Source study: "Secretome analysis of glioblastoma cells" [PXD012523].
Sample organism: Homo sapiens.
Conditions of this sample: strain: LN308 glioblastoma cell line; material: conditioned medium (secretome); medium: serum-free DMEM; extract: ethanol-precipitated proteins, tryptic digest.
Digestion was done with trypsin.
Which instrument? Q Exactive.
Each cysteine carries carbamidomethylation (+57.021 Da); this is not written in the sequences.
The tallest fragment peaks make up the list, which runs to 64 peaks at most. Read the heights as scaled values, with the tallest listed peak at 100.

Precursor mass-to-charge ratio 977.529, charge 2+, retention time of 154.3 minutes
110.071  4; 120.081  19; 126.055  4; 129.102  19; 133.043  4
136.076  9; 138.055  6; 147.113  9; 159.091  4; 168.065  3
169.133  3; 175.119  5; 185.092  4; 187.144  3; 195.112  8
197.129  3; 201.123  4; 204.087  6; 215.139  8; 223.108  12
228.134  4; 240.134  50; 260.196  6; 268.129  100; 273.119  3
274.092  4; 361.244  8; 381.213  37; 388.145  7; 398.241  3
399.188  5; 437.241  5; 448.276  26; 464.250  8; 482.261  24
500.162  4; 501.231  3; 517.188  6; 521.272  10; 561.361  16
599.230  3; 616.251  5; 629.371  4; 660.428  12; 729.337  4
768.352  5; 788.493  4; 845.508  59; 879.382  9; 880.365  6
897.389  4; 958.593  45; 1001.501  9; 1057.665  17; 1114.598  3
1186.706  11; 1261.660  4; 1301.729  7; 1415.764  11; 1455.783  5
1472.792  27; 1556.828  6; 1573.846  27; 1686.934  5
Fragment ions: none made
Candidates, best first: none found
Neutral mass: 1953.043 Da